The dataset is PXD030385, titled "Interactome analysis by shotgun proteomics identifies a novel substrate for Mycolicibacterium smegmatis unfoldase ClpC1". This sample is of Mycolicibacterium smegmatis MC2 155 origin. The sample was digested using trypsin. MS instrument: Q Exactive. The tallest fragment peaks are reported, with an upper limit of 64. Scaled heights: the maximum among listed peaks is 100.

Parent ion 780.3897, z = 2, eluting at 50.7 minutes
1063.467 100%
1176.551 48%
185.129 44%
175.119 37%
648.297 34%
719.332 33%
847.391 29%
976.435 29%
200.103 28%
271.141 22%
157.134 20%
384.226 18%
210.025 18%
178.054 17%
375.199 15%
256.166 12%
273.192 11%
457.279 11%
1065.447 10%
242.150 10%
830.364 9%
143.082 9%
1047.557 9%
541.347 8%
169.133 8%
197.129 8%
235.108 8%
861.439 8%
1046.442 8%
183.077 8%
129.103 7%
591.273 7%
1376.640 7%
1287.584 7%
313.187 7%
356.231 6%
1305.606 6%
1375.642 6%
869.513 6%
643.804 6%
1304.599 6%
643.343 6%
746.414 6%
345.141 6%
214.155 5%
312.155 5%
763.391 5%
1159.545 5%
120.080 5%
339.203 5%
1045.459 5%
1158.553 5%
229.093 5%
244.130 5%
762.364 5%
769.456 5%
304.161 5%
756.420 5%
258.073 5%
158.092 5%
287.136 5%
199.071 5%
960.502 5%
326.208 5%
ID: IAAQLSEQAGSEAER
Probability: 0.99
Mods: none; Chemical formula: C63H106N20O26; Mass error: +3.9 ppm; Intensity explained: 73%; Bond coverage: 12 of 14; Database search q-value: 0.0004; Precursor neutral mass: 1558.765 Da; Residues whose order the peaks leave open: I1-A2, S11-E12
Annotation: int. AA = 143.08, a2 = 157.13, y1-NH3 = 158.09, y1 = 175.12, b2 = 185.13, int. AQ = 200.10, int. QL-CO = 214.16, int. QL = 242.15, b3 = 256.17, int. AAQ = 271.14, y2-NH3 = 287.14, y2 = 304.16, int. AQL = 313.19, int. SEQ = 345.14, a4 = 356.23, y3 = 375.20, b4 = 384.23, y5 = 591.27, y12-H2O++ = 643.80, y6 = 648.30, y7 = 719.33, y8-NH3 = 830.36, y8 = 847.39, y9 = 976.44, y10-H2O = 1045.46, y10-NH3 = 1046.44, y10 = 1063.47, y11 = 1176.55, y12-NH3 = 1287.58, y12 = 1304.60, y12 isotope = 1305.61, y13 = 1375.64, y13 isotope = 1376.64